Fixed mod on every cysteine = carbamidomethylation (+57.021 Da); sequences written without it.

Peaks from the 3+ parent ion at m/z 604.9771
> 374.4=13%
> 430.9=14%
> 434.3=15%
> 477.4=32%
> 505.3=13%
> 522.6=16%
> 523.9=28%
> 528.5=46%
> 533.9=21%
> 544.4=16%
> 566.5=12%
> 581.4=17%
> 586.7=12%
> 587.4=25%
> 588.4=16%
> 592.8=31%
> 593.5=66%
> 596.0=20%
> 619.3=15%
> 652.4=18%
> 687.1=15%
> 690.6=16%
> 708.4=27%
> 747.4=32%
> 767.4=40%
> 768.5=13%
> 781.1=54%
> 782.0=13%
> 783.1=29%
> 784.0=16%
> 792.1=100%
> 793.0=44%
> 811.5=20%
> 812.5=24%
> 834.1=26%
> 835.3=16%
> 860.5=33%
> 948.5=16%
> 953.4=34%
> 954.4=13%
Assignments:
- 374.4: b(6) 2+
- 430.9: b(7) 2+
- 434.3: y(4)
- 477.4: y(8) 2+
- 505.3: y(5)
- 523.9: b(8) 2+
- 533.9: y(9) 2+
- 581.4: b(9) 2+
- 619.3: b(5)
- 652.4: y(6)
- 690.6: b(11) 2+
- 747.4: b(6)
- 767.4: y(7)
- 768.5: y(7) 13C
- 834.1: b(14) 2+ or y(14)-H2O 2+
- 860.5: b(7)
- 953.4: y(8)
- 954.4: y(8) 13C
Match: KYDVLQIWDFASAEK [very strong, 99%]
Modifications: none
Molecular formula: C85H125N19O25
Mass error: +0.0 ppm
Intensity explained: 38%
Measured neutral mass: 1811.909 Da

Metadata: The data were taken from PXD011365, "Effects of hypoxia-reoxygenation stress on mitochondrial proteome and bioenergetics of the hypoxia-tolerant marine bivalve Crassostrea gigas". The sample derives from Magallana gigas. Conditions of this sample: material: gill mitochondria; extract: phosphoprotein-enriched mitochondrial proteins. The peptides result from digestion with trypsin. The fragment scans are low resolution (about ±0.5 m/z).